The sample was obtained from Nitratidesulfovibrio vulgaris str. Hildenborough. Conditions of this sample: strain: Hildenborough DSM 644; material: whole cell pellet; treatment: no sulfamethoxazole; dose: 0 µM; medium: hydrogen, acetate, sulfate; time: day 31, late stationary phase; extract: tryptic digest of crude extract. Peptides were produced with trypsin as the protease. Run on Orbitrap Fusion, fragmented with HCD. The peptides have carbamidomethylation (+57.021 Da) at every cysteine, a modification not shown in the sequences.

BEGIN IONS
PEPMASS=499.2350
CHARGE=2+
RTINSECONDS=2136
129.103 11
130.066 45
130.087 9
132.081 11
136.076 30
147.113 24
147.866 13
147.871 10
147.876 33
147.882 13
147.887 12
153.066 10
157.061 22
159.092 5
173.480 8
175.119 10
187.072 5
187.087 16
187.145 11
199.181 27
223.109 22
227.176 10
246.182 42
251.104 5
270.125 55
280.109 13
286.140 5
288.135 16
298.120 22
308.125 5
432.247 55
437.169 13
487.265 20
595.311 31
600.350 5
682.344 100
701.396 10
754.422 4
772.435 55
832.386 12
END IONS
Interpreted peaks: 129.10 y1-H2O; 130.09 y1-NH3; 136.08 imm(Y); 147.11 y1; 159.09 imm(W); 187.07 GE internal; 223.11 SY-CO internal; 246.18 y2; 251.10 SY internal; 286.14 GEV internal; 288.14 a2; 298.12 b2-H2O; 308.13 SYG internal; 432.25 y4; 437.17 SYGE internal; 595.31 y5; 682.34 y6
Peptide: EWSYGEVK
Conf.: near certain
Mods: none; Error: +0.2 ppm; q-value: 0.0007; Species: Nitratidesulfovibrio vulgaris; Residues whose order the peaks leave open: E1-W2, G5-E6
Probable co-eluting peptide: IIATIGPASR, 2+, precursor 499.80. Ions: 175.12 y1; 227.18 b2; 487.27 y5; 600.35 y6; 701.40 y7; 772.44 y8